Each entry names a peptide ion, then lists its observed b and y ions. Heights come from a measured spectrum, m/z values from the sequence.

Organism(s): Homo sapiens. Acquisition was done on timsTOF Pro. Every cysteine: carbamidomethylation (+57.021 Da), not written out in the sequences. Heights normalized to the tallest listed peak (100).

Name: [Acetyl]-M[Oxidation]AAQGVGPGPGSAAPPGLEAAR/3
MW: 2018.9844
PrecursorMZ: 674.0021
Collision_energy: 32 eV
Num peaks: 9
597.317 31 y13++
616.341 50 y6
673.297 53 b7
674.354 100 y15++
702.865 60 y16++
713.394 43 y7
752.399 34 y17++
780.910 62 y18++
810.447 63 y8

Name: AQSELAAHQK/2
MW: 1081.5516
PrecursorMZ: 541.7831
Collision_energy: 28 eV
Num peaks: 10
287.135 29 b3
412.230 28 y3
416.178 46 b4
483.267 81 y4
554.305 66 y5
667.389 100 y6
796.431 51 y7
808.395 75 b8
883.463 93 y8
936.453 47 b9

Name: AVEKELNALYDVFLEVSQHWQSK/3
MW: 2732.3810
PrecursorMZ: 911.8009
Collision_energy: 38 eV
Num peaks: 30
362.203 100 y3
428.232 78 b8++
428.250 25 b4
564.775 52 y9++
566.306 74 b10++
621.317 45 y10++
623.819 39 b11++
670.377 37 b6
673.354 49 b12++
685.342 22 y5
746.888 24 b13++
803.430 60 b14++
813.400 46 y6
855.457 75 b8
883.431 63 y14++
900.432 63 y7
939.973 27 y15++
968.541 25 b9
975.491 54 y16++
999.501 63 y8
1089.055 43 y18++
1093.560 54 b19++
1128.543 52 y9
1153.576 58 y19++
1186.600 23 b20++
1241.627 25 y10
1246.631 34 b11
1388.696 10 y11
1492.768 24 b13
1605.852 27 b14